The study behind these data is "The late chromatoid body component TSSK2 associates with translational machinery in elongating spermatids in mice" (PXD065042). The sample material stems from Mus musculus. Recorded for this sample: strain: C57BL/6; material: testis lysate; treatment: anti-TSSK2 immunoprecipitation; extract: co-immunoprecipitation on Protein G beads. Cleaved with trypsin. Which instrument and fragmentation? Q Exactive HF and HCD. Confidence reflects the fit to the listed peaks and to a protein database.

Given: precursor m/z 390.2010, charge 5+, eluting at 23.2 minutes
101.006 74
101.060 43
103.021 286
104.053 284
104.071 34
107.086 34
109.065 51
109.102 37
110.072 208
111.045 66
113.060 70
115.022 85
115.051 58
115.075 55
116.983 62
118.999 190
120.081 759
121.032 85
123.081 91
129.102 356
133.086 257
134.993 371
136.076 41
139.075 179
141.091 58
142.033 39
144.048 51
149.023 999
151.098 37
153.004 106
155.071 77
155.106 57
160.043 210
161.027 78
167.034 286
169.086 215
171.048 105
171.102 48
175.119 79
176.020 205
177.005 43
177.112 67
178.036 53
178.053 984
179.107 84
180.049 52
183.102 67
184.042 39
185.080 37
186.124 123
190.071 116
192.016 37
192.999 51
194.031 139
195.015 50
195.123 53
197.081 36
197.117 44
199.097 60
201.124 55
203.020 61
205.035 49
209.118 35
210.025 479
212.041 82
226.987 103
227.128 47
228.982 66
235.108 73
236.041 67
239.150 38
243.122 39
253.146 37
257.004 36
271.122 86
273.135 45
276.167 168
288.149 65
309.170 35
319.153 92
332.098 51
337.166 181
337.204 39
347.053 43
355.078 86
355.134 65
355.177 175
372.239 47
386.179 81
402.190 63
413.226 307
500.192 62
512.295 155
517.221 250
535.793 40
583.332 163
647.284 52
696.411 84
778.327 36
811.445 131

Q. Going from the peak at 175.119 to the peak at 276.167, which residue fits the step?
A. Subtraction gives 101.048, which matches the residue mass of threonine (T) (101.048).

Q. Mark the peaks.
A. 175.119 = y1 +R, 276.167 = y2 +T, 413.226 = y3 +H, 512.295 = y4 +V, 583.332 = y5 +A, 696.411 = y6 +L, 811.445 = y7 +D, 535.793 = y9^2+ +MK, 288.149 = b2 +MR, 402.190 = b3 +N, 517.221 = b4 +D, 778.327 = b6 +FN, 271.122 = b2-17, 500.192 = b4-17, 386.179 = int(RND), 104.053 = immonium M, 110.072 = immonium H, 120.081 = immonium F

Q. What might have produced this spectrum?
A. MRNDFNVMKDLAVHTR
Probability: 99%
Alternatives: none

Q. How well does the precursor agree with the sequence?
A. A theoretical m/z of 390.1996 puts the error at +3.7 ppm.

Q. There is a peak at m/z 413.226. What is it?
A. Assignment for m/z 413.226: y3, i.e. the last 3 residues (HTR), charge 1+.

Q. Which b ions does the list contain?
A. b2, b3, b4 and b6.

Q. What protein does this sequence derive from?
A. Piwi-like protein 1 (Piwil1, Q9JMB7), residues 397 to 412.